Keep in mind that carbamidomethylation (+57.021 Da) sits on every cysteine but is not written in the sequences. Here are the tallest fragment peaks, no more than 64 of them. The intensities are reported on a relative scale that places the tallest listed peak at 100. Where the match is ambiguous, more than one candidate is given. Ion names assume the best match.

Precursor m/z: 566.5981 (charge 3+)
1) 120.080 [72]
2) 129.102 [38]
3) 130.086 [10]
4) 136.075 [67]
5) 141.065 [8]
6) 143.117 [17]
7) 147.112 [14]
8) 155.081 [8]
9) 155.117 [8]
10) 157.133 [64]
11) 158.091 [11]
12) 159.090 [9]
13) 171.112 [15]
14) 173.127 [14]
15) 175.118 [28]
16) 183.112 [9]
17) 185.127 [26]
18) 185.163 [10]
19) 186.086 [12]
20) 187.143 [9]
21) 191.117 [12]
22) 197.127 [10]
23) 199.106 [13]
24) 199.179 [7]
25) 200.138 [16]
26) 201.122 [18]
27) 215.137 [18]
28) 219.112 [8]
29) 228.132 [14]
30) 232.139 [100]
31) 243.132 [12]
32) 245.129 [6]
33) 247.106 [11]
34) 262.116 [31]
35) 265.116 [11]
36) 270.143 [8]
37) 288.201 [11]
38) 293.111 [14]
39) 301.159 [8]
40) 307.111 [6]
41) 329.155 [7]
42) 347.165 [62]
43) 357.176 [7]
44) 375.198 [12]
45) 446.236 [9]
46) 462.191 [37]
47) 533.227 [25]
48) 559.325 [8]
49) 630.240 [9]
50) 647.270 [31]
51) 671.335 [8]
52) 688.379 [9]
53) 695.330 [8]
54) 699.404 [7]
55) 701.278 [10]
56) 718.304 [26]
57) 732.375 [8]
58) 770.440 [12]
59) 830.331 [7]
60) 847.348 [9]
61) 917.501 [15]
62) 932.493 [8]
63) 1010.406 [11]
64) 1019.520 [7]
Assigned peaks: 120.080 -> F immonium, 136.075 -> Y immonium, 157.133 -> a(2), 158.091 -> y(1)-NH3, 175.118 -> y(1), 185.127 -> b(2), 186.086 -> int(AN), 200.138 -> int(NL-CO), 215.137 -> int(LE-CO), 228.132 -> int(NL), 232.139 -> y(2), 243.132 -> int(LE), 262.116 -> int(FN), 265.116 -> int(EY-CO), 293.111 -> int(EY), 329.155 -> y(3)-H2O, 347.165 -> y(3), 357.176 -> int(NLE), 375.198 -> int(IFN), 446.236 -> b(4), 462.191 -> y(4), 533.227 -> y(5), 559.325 -> b(5), 630.240 -> y(6)-NH3, 647.270 -> y(6), 671.335 -> b(6)-NH3, 701.278 -> y(7)-NH3, 718.304 -> y(7), 847.348 -> y(8), 1010.406 -> y(9)
ID: AIFNLEYEANADN[Deamidated]GR, 99%
Mods: deamidation on N13 | Molecular formula: C73H108N20O27 | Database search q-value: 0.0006 | Order not fixed by the main ion series: A1-I2, F3-N4

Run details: The digest was prepared with trypsin. Instrument: Q Exactive Plus, HCD.